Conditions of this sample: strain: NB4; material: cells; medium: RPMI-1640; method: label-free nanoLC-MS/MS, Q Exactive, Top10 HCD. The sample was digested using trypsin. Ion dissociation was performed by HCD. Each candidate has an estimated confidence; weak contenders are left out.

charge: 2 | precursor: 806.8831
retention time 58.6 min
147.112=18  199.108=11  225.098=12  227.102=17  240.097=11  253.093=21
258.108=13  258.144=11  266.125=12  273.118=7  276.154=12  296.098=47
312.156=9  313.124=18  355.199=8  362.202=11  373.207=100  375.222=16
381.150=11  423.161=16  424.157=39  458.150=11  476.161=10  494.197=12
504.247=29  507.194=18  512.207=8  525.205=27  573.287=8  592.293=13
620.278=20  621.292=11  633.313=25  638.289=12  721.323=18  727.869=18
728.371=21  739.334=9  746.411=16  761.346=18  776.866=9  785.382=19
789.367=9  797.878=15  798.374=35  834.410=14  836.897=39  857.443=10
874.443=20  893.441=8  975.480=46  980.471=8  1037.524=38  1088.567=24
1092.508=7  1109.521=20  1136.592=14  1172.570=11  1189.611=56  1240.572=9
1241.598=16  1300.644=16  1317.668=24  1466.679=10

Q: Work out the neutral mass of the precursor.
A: It is 1611.752 Da, since (m/z − 1.00728) × 2 gives that value.

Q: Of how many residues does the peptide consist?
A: Its length is 13 residues.

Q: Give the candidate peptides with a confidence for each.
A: [Carbamyl]-DHQTITIQEMPEK
How sure: 99%
Competing matches: none in contention

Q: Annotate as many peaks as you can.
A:
y1: 147.112
int PE-CO: 199.108
int PE: 227.102
int QE-H2O: 240.097
int QE: 258.108
y2-H2O: 258.144
int HQ: 266.125
y2: 276.154
b2: 296.098
y3-H2O: 355.199
y3: 373.207
b3: 424.157
y4: 504.247
b4-H2O: 507.194
b4: 525.205
b5-H2O: 620.278
b5: 638.289
b6-H2O: 721.323
y12++: 727.869
y12++ isotope: 728.371
b6: 739.334
y6: 761.346
parent-H2O++: 797.878
parent-NH3++: 798.374
b7-H2O: 834.410
y8: 975.480
b8: 980.471
y9: 1088.567
b9: 1109.521
y10: 1189.611
b10: 1240.572
y11-NH3: 1300.644
y11: 1317.668

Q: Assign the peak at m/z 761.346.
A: m/z 761.346 is y6: the last 6 residues (QEMPEK), charge 1+.

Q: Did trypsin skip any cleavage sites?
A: Missed sites: 0.

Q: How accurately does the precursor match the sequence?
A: Taking 806.8854 as the calculated m/z, the error equals -2.9 ppm.